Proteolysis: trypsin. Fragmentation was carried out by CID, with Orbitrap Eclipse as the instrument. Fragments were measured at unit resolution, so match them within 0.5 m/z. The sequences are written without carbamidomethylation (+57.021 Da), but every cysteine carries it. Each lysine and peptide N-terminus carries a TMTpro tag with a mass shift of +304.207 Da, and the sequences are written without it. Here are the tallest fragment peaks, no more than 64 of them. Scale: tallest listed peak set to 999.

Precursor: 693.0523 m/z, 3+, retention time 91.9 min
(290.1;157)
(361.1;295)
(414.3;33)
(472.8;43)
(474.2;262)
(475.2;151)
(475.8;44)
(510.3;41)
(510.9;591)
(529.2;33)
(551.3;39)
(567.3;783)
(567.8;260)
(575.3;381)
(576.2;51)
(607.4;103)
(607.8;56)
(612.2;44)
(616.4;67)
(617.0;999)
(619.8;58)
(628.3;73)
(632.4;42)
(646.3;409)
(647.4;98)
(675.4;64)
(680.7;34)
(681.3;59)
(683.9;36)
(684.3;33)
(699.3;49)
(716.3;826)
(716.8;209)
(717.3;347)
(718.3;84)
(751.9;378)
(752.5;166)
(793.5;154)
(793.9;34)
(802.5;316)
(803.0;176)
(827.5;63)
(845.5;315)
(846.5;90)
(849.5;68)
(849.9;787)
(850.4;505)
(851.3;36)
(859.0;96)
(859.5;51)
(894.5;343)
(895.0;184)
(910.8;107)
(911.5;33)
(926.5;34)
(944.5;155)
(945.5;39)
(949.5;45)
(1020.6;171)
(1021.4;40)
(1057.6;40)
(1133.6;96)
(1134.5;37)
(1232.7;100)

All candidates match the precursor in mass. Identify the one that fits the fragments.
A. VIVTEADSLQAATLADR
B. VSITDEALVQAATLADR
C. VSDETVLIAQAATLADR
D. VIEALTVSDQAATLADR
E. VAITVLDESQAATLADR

The answer is B.

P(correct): 99%
Fragment assignments: 290.1 y(2)+, 361.1 y(3)+, 474.2 y(4)+, 575.3 y(5)+, 646.3 y(6)+, 717.3 y(7)+, 845.5 y(8)+, 944.5 y(9)+, 472.8 y(9)++, 1057.6 y(10)+, 529.2 y(10)++, 949.5 b(6)+, 1020.6 b(7)+, 510.9 b(7)++, 1133.6 b(8)+, 567.3 b(8)++, 1232.7 b(9)+, 617.0 b(9)++, 716.3 b(11)++, 751.9 b(12)++, 859.0 b(14)++, 894.5 b(15)++, 628.3 y(6)-H2O+, 699.3 y(7)-H2O+, 414.3 y(8)-H2O++, 926.5 y(9)-H2O+, 607.8 b(9)-H2O++, 793.5 b(13)-H2O++, 849.9 b(14)-H2O++, 802.5 b(13)++ or b(5)-H2O+, 576.2 y(5)+ isotope, 647.4 y(6)+ isotope, 718.3 y(7)+ isotope, 846.5 y(8)+ isotope, 945.5 y(9)+ isotope, 1021.4 b(7)+ isotope, 1134.5 b(8)+ isotope